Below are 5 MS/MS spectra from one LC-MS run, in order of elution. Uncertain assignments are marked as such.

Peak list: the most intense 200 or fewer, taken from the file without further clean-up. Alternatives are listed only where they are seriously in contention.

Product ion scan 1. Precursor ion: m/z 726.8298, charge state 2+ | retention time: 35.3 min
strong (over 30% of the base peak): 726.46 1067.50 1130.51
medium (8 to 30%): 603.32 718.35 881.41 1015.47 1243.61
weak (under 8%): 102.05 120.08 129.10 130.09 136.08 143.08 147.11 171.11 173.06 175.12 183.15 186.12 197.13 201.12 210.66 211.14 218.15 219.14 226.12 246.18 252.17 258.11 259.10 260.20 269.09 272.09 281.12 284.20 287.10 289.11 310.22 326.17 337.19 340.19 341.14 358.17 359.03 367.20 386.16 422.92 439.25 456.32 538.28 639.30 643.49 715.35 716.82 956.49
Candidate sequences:
1. N[+0.9840]GNVWYDVNNTR, good
Fragment matches: 136.08 imm. Y | 173.06 b2 | 175.12 y1 | 259.10 a3 | 269.09 b3-H2O | 287.10 b3 | 358.17 a4 | 386.16 b4 | 603.32 y5 | 718.35 y6 | 881.41 y7 | 1067.50 y8

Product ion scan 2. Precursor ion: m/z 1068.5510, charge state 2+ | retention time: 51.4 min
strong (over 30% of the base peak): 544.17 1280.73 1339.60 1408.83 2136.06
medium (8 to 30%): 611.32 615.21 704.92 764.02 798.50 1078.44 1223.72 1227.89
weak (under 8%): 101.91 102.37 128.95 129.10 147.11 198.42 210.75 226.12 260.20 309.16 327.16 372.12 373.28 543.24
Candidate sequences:
1. C[+39.9949]EVDGAIKGPEGAAPQTVLIK, fair
Fragment matches: 129.10 y1-H2O | 147.11 y1 | 226.12 PQ internal | 260.20 y2 | 372.12 b3 | 373.28 y3 | 544.17 b5 | 615.21 b6 | 704.92 y14^2 | 798.50 y7 | 1223.72 y12 | 1280.73 y13 | 1408.83 y14

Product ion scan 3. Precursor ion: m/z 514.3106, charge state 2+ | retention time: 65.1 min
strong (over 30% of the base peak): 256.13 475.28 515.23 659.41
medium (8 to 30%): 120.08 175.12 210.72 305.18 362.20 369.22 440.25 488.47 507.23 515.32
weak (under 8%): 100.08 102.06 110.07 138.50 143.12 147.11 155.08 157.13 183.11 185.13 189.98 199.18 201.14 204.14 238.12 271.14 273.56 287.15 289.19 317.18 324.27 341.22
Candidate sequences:
1. [+27.9949]-VQIAILGTGK, good
Fragment matches: 100.08 a1 | 147.11 y1 | 157.13 IA-CO internal | 185.13 IA internal | 204.14 y2 | 238.12 b2-H2O | 256.13 b2 | 305.18 y3 | 341.22 a3 | 362.20 y4 | 369.22 b3 | 440.25 b4 | 475.28 y5 | 659.41 y7

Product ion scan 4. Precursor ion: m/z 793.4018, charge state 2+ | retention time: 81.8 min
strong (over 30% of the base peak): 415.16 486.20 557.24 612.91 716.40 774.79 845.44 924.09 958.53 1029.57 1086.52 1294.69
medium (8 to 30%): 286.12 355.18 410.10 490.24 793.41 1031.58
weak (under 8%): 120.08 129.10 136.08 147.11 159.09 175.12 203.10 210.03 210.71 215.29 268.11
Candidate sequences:
1. [+27.9949]-AWEAAALEAQSVGVR, good
Fragment matches: 159.09 imm. W | 175.12 y1 | 268.11 b2-H2O | 286.12 b2 | 415.16 b3 | 486.20 b4 | 557.24 b5 | 716.40 y7 | 845.44 y8 | 958.53 y9 | 1029.57 y10

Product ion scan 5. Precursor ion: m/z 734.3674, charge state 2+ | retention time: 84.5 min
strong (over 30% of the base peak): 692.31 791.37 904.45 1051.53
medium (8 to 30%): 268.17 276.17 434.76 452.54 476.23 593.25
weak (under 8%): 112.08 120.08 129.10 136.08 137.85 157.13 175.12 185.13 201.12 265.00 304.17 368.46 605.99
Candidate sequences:
1. ALTMFLVTDD[-18.0106]GFR, fair
Fragment matches: 120.08 imm. F | 157.13 a2 | 175.12 y1 | 185.13 b2 | 201.12 VT internal | 268.17 b3-H2O | 476.23 y4 | 692.31 y6 | 791.37 y7 | 904.45 y8 | 1051.53 y9

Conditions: Organism of origin: Chlamydomonas reinhardtii. Experimental condition: material: cells, membrane-enriched pellet; treatment: UV-B; time: 16 h; medium: High Salt Medium. Peptides were generated by digestion with trypsin. For these measurements the instrument was Q Exactive HF.